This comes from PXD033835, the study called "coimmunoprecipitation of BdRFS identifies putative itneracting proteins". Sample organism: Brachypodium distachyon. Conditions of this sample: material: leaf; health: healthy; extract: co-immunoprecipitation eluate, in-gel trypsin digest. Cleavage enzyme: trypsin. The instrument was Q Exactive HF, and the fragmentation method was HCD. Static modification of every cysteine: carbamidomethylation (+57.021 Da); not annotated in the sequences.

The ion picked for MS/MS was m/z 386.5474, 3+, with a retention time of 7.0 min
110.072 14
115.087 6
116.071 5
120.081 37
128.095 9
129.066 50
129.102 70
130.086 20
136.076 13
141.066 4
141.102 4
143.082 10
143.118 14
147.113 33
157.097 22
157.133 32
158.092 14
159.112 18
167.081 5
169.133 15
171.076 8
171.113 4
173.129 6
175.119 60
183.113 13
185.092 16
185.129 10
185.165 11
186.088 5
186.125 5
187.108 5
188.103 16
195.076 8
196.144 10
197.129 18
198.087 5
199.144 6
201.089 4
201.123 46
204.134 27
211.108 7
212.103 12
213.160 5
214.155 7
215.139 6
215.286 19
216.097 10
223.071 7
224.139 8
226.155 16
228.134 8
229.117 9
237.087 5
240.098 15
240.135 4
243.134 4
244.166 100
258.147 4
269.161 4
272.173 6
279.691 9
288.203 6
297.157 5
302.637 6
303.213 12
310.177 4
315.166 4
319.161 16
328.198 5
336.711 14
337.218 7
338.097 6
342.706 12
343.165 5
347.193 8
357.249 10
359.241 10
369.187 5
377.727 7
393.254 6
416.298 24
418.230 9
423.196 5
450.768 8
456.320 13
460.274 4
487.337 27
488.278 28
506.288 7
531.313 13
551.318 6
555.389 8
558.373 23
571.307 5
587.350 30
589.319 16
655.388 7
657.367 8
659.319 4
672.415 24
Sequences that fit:
* EQDLNAALKR (0.99)
Modifications: none
Elemental formula: C48H84N16O17
Matched intensity: 19%
Cleavages seen: 8 of 9
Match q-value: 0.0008
Observed mass: 1156.620 Da
Matched peaks: 175.12 is y1 | 303.21 is y2 | 416.30 is y3 | 487.34 is y4 | 558.37 is y5 | 279.69 is y5^2 | 672.42 is y6 | 336.71 is y6^2 | 393.25 is y7^2 | 450.77 is y8^2 | 158.09 is y1-NH3 | 655.39 is y6-NH3 | 328.20 is y6-NH3^2 | 506.29 is y9-NH3^2 | 240.10 is b2-H2O